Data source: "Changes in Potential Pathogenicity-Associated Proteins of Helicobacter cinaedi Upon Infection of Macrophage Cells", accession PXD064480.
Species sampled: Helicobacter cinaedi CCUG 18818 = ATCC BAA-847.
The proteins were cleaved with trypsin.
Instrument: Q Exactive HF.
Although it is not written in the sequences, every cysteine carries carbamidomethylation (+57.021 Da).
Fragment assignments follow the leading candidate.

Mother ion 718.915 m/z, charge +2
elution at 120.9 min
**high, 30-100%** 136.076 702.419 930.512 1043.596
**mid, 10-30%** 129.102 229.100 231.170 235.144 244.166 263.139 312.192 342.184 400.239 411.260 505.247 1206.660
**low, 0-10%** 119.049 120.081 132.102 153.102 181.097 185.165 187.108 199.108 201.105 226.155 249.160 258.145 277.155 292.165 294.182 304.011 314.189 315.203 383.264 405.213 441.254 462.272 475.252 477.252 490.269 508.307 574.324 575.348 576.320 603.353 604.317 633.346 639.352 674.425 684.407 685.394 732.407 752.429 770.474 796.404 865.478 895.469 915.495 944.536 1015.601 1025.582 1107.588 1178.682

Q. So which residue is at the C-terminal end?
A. L/I, leucine or isoleucine.

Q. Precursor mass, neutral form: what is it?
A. The value is 1435.815 Da, the product of (m/z − 1.00728) and 2.

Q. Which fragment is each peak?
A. 136.076 imm Y, 1043.596 b9, 930.512 b8, 702.419 b6, 1206.660 b10, 235.144 int(YV-CO), 231.170 y2, 411.260 int(PTIV), 342.184 int(PMI), 229.100 int(PM), 505.247 int(PMIY), 400.239 b7^2, 312.192 int(PTI), 263.139 int(YV), 674.425 a6, 604.317 int(PMIYV), 294.182 int(PTI-H2O), 132.102 y1, 603.353 b5, 685.394 b6-NH3, 1015.601 a9, 684.407 b6-H2O, 277.155 int(IY), 201.105 int(PM-CO), 181.097 int(PT-H2O), 441.254 int(IVPM), 639.352 int(PTIVPM), 1025.582 b9-H2O, 199.108 int(PT), 490.269 b4, 462.272 a4, 292.165 b2, 475.252 int(YPTI), 249.160 int(IY-CO)

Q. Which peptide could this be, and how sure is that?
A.
1) KYPTIVPMIYVI (confidence 99%)

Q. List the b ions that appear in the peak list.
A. b2, b4, b5, b6, b7, b8, b9 and b10.

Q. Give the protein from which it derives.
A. Ribonuclease J (rnj, A0AAI8MQ03), residues 701 to 712.

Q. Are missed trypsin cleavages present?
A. Missed after K1; count 1.

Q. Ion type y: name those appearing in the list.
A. y1 and y2.